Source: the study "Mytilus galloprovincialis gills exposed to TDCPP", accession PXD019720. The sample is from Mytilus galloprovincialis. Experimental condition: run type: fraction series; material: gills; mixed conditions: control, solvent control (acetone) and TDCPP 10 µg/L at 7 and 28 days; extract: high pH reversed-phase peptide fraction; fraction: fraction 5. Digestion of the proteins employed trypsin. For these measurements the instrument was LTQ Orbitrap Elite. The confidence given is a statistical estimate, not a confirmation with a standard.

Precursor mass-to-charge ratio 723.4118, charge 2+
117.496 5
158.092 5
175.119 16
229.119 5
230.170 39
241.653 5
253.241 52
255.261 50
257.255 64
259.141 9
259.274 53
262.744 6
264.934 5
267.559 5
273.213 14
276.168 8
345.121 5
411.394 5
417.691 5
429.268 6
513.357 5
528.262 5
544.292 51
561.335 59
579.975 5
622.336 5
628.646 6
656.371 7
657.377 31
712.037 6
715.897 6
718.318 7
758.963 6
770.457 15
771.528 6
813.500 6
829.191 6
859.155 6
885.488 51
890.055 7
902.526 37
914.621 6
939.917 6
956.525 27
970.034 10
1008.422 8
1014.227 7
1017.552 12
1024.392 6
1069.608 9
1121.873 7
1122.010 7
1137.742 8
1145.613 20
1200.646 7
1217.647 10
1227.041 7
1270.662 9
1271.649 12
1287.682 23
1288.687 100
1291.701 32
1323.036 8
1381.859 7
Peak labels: y1 175.12, y2 276.17, y5 561.34, y8 902.53, y9 1017.55, y10 1145.61, b2 429.27, b3 544.29, b4 657.38, b5 770.46, b6 885.49, b7 956.53, b8 1069.61, y1-NH3 158.09, y2-NH3 259.14, a1 273.21, tag ion 230.17
Likeliest peptide: [TMT6plex]-AQDLIDALTTR (99%)
Mods: a TMT 6/10/11-plex tag on the N-terminus
Chemical formula: C59[13C]4H109N16[15N]O21
Share of listed intensity explained: 39%
Bond coverage: 10 of 10
Observed mass: 1444.809 Da